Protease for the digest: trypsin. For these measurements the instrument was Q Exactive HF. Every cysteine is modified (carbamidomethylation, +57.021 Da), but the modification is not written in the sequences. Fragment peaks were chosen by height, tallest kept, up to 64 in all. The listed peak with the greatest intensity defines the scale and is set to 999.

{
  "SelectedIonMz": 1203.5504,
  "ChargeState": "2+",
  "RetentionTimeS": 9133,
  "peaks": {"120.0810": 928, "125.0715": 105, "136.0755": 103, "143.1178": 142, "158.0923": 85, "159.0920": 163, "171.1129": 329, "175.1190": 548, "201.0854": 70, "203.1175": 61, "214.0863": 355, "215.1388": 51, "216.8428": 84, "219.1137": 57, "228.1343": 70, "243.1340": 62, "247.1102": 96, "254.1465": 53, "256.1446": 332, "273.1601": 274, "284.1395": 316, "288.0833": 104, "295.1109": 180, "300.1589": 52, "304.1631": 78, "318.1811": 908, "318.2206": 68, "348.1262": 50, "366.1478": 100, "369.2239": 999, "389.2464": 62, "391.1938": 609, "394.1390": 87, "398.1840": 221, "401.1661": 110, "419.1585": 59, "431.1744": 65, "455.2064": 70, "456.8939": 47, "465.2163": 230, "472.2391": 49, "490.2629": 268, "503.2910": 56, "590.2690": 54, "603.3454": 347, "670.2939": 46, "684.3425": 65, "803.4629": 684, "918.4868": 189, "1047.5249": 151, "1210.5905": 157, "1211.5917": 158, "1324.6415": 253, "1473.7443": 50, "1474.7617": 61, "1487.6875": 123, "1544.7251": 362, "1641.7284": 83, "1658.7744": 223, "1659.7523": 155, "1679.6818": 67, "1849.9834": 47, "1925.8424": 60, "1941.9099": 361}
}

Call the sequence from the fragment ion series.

Neutral mass 2405.086 Da (precursor m/z 1203.5504, 2+).

From a start of water plus a proton (19.018), the y ions read from the C-terminal end:
y1 175.1190: +156.1012 = R
y2 304.1631: +129.0441 = E
y3 391.1938: +87.0307 = S
y4 490.2629: +99.0691 = V
y5 603.3454: +113.0825 = L/I
y7 803.4629: +200.1175 = possibly L/I + S, or T + V (order not shown)
y8 918.4868: +115.0239 = D
y9 1047.5249: +129.0381 = E
y10 1210.5905: +163.0656 = Y
y11 1324.6415: +114.0510 = N
y12 1487.6875: +163.0460 = Y
y13 1544.7251: +57.0376 = G
y14 1658.7744: +114.0493 = N
y16 1941.9099: +283.1355 = possibly P + W (order not shown)
Last y ion to whole peptide (MH+): 464.18 = a stretch of undetermined residues

Take a proton (1.007) as the start and read the b series from the N-terminus:
b2 171.1129: +170.1056 = possibly A + V, or G + L/I (order not shown)
b3 318.1811: +147.0682 = F
b4 465.2163: +147.0352 = M(+15.99)

Putting the steps together: (170.1056 Da)FM[Oxidation](283.1355 Da)NGYNYED(200.1175 Da)LVSER. This is not a full sequence. L is written for L/I.

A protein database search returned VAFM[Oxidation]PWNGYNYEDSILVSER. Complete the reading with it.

VA weighs 170.106, for the gap of 170.1056.
PW weighs 283.132, for the gap of 283.1355.
SI weighs 200.116, for the gap of 200.1175.
Total: 2405.100 Da calculated, 2405.086 Da from the precursor.

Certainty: 0.90
Interpreted peaks: 120.08 imm(F) | 318.18 b3 | 803.46 y7 | 391.19 y3 | 175.12 y1 | 1544.73 y13 | 1941.91 y16 | 603.35 y5 | 256.14 int PW-CO | 171.11 b2 | 284.14 int PW | 490.26 y4 | 1324.64 y11 | 465.22 b4 | 1658.77 y14 | 398.18 int PWN | 918.49 y8 | 295.11 int FM[Oxidation] | 159.09 imm(W) | 1211.59 y10 13C | 1210.59 y10 | 1047.52 y9 | 143.12 a2 | 1487.69 y12 | 136.08 imm(Y) | 366.15 int AFM[Oxidation] | 158.09 y1-NH3 | 1641.73 y14-NH3 | 304.16 y2 | 455.21 int PWNG | 431.17 int M[Oxidation]PW | 219.11 int AF